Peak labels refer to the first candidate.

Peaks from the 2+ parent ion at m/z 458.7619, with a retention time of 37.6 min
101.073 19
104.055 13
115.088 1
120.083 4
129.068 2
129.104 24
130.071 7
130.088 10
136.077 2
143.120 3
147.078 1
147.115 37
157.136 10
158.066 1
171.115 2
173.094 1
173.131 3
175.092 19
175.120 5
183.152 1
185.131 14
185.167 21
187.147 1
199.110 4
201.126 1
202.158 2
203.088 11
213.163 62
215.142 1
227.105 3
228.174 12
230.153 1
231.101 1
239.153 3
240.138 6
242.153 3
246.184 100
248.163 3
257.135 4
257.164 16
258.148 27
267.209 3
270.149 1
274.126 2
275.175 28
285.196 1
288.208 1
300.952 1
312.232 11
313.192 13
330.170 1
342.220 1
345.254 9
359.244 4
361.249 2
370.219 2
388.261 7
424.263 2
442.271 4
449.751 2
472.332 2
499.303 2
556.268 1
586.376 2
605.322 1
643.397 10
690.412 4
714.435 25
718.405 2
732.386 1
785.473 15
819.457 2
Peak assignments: y1 175.120 | y2 288.208 | y3 359.244 | y4 472.332 | y5 586.376 | y6 643.397 | y7 714.435 | y8 785.473 | b2 203.088 | b3 274.126 | y3-17 342.220 | a2 175.092 | parent-18(2+) 449.751 | imm(M) 104.055
Best candidate: MAAGNIAIR
Confidence: 0.99
Alternative assignments: none close
Mods: none
Formula: C38H69N13O11S
Error: +14.4 ppm
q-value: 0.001
Neutral mass: 915.509 Da
Termini: one end was not made by the enzyme

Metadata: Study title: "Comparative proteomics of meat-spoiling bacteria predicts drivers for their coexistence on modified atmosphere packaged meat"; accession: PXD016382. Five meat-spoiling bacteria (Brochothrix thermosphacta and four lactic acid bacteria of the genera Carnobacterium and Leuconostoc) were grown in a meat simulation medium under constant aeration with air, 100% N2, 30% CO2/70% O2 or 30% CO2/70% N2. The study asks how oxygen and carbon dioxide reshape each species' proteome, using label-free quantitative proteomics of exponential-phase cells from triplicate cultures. Experimental condition: material: bacterial cells; medium: meat simulation medium; time: exponential growth phase. Enzymatic digestion was performed using trypsin. Which instrument and fragmentation? Q Exactive HF-X and HCD.